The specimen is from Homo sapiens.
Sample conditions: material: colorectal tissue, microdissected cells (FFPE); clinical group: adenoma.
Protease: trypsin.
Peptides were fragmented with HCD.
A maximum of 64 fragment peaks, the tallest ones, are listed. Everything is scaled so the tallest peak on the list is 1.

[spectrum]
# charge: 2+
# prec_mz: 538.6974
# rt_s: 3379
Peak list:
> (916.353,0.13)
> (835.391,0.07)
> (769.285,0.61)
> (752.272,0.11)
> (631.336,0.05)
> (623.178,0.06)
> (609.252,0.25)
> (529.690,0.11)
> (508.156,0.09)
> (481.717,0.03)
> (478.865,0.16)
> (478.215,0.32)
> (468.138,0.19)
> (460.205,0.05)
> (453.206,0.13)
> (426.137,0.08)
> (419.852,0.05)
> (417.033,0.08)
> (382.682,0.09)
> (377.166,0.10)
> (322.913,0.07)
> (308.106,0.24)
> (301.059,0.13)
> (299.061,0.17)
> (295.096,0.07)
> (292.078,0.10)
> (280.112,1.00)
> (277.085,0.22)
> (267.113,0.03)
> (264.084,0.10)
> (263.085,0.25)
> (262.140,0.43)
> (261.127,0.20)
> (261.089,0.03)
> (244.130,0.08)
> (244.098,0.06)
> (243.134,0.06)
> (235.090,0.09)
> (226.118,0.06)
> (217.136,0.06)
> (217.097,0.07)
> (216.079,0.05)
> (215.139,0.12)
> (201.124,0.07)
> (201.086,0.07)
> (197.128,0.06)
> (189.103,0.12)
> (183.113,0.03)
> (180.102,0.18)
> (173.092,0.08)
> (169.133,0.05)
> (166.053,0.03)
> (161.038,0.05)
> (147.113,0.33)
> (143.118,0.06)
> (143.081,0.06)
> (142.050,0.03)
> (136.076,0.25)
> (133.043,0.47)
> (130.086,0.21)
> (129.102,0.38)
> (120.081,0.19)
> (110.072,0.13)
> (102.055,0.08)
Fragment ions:
  147.11 y1
  262.14 y2
  377.17 y3
  478.22 y4
  609.25 y5
  769.29 y6
  916.35 y7
  308.11 b2
  468.14 b3
  129.10 y1-H2O
  130.09 y1-NH3
  244.13 y2-H2O
  460.21 y4-H2O
  133.04 a1
  280.11 a2
  529.69 p-H2O(2+)
  264.08 int(C(+57.02)M-CO)
  292.08 int(C(+57.02)M)
  508.16 int(C(+57.02)MTD)
  120.08 imm(F)
Top hit: C(+57.02)FC(+57.02)MTDDK
How sure: firm
Modifications: carbamidomethylation on C1 and carbamidomethylation on C3
Molecular formula: C42H65N11O16S3
Mass error: +2.7 ppm
Matched intensity: 57%
Neutral mass: 1075.380 Da
Stretches of unproven order: none